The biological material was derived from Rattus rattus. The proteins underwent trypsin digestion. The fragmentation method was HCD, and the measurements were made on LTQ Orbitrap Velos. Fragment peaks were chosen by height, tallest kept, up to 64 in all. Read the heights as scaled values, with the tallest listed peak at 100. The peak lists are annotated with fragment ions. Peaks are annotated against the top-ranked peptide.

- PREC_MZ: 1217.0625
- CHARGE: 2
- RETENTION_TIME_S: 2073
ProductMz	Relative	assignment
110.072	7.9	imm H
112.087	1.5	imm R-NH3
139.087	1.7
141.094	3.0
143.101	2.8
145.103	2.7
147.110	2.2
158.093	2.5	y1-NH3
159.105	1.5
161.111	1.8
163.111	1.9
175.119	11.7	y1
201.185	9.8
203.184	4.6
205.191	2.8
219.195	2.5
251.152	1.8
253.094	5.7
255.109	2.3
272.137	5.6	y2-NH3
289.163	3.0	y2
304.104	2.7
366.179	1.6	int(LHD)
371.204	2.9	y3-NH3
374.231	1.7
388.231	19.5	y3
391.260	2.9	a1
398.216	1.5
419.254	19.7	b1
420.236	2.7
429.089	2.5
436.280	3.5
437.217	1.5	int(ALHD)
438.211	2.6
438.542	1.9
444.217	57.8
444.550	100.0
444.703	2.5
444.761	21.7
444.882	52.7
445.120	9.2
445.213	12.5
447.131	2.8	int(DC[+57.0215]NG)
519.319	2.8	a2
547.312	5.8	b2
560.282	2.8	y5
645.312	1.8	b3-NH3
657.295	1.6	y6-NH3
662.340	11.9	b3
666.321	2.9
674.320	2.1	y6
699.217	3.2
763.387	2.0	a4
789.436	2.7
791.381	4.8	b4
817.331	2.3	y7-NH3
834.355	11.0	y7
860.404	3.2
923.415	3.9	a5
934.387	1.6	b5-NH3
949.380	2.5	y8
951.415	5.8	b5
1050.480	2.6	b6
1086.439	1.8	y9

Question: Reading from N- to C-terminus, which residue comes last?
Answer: The residue is arginine (R).

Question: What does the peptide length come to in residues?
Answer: Residue count: 18.

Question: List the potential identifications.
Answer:
  [+304.2054]-NQDEC[+57.0215]VIALHDC[+57.0215]NGDVNR | high, 99%

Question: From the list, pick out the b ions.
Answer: b1, b2, b3, b4, b5 and b6.